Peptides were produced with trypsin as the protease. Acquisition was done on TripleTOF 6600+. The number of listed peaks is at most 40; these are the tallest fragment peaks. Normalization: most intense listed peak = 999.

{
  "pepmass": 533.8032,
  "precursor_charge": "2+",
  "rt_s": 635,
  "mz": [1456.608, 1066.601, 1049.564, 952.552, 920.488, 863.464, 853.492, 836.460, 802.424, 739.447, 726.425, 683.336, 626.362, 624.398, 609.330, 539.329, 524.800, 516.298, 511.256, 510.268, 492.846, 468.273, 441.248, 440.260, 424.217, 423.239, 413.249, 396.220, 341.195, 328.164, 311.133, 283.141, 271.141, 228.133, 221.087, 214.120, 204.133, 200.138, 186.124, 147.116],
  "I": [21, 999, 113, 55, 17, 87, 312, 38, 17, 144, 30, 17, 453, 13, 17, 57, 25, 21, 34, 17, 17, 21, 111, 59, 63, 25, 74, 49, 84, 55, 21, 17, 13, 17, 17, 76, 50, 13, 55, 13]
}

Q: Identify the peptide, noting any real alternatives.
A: GGVNISVVHGK (confidence 0.99)

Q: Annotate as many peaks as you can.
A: 186.124: a(3), 200.138: internal NI-CO, 204.133: y(2), 214.120: b(3), 228.133: internal NI, 271.141: internal GVN, 311.133: b(4)-NH3, 328.164: b(4), 341.195: y(3), 413.249: a(5), 423.239: b(5)-H2O, 424.217: b(5)-NH3, 440.260: y(4), 441.248: b(5), 468.273: y(9)-NH3(2+), 510.268: b(6)-H2O, 511.256: b(6)-NH3, 524.800: parent-H2O(2+), 539.329: y(5), 609.330: b(7)-H2O, 626.362: y(6), 726.425: b(8), 739.447: y(7), 836.460: y(8)-NH3, 853.492: y(8), 863.464: b(9), 920.488: b(10), 952.552: y(9), 1066.601: parent